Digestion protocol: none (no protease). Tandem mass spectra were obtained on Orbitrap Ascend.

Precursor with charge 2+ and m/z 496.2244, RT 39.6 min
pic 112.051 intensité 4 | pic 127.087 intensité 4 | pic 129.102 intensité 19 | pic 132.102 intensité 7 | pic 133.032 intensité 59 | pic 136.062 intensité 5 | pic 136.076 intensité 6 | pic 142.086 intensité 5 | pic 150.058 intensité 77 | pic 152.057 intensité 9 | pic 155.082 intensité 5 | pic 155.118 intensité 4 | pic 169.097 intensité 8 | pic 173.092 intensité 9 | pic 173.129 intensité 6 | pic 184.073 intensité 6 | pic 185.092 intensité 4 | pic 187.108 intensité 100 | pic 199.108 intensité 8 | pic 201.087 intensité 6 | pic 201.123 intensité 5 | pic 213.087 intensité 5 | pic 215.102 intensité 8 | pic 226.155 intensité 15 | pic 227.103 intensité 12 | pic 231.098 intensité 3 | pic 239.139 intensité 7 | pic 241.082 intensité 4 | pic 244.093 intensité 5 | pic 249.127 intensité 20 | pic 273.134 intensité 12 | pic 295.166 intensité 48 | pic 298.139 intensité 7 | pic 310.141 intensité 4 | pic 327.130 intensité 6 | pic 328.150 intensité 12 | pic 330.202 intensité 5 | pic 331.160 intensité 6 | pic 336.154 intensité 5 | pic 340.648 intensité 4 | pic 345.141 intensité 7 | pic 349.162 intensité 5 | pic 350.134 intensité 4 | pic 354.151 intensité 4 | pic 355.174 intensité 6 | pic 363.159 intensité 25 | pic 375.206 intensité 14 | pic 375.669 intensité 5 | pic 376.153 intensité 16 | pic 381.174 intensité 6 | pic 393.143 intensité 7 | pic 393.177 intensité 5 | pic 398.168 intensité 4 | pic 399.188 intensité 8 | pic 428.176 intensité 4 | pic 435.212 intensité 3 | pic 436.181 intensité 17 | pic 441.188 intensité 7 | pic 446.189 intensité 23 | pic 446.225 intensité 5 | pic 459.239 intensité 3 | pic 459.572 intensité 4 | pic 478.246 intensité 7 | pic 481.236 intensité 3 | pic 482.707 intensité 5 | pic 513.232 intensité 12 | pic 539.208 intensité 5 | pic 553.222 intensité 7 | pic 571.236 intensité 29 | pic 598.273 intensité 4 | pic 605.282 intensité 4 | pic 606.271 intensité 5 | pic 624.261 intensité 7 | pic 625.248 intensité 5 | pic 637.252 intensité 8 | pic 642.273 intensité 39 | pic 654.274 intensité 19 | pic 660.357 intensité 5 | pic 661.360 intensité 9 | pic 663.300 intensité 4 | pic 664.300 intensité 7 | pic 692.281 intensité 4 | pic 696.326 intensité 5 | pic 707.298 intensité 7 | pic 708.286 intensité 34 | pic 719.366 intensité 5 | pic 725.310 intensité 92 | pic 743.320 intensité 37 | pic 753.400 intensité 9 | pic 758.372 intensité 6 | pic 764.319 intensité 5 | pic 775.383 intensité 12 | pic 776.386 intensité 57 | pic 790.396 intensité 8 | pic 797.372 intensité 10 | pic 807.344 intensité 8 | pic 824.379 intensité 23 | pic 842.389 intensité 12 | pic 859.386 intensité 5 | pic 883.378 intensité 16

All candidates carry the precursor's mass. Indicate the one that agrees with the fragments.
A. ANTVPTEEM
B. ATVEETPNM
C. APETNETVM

(C)

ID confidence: 0.99
Fragment assignments: y1 150.058, b2 169.097, y2 249.127, b3 298.139, int. PET-H2O 310.141, int. ETN-H2O 327.130, int. PET 328.150, int. ETN 345.141, b4-H2O 381.174, b4 399.188, int. TNET 446.189, b5 513.232, int. PETNE 571.236, b6-H2O 624.261, b6-NH3 625.248, b6 642.273, b7-H2O 725.310, b7 743.320, b8-H2O 824.379, b8 842.389